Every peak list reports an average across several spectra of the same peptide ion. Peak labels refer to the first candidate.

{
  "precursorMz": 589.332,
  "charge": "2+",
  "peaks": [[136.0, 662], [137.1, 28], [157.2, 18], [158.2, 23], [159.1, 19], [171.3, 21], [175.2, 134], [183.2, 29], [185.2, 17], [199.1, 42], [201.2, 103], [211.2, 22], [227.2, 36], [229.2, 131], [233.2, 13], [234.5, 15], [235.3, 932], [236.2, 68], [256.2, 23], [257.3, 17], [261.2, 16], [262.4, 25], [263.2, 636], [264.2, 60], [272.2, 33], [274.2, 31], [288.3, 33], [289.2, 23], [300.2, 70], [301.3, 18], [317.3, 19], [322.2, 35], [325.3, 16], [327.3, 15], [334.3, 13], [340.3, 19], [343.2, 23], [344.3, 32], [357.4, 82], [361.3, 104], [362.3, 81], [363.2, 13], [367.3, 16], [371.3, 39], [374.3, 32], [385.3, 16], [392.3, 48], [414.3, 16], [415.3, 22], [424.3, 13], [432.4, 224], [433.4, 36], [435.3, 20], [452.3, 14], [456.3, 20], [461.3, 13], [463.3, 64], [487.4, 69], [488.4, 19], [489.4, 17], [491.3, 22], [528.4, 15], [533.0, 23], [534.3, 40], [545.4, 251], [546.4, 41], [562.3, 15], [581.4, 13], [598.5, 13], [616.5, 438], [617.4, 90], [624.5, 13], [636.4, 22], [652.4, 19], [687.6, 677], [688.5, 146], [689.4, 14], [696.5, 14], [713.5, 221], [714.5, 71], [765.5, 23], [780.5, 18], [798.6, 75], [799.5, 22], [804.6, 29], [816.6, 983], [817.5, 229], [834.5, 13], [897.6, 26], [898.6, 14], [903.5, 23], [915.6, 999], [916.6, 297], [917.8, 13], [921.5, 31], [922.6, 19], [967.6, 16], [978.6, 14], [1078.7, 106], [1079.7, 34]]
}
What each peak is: [(175.2, "y(1)+"), (274.2, "y(2)+"), (361.3, "y(3)+"), (432.4, "y(4)+"), (545.4, "y(5)+"), (616.5, "y(6)+"), (687.6, "y(7)+"), (816.6, "y(8)+"), (915.6, "y(9)+"), (1078.7, "y(10)+"), (263.2, "b(2)+"), (362.3, "b(3)+"), (491.3, "b(4)+"), (817.5, "b(8)+"), (158.2, "y(1)-NH3+"), (256.2, "y(2)-H2O+"), (343.2, "y(3)-H2O+"), (415.3, "y(4)-NH3+"), (798.6, "y(8)-H2O+"), (897.6, "y(9)-H2O+"), (235.3, "a(2)+"), (463.3, "a(4)+"), (136.0, "imm. Y"), (363.2, "b(3)+ iso1"), (433.4, "y(4)+ iso1"), (546.4, "y(5)+ iso1"), (617.4, "y(6)+ iso1"), (688.5, "y(7)+ iso1"), (916.6, "y(9)+ iso1"), (1079.7, "y(10)+ iso1")]
Leading candidate: VYVEAALASVR (99%)
PTMs: none | Chemical formula: C53H88N14O16 | Calculated mass: 1176.6503 Da | Explained intensity: 77% | Bond coverage: 10 of 10

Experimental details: Organism of origin: Zea mays. Fragmented using HCD. Expect fragment mass errors of up to 0.5 m/z.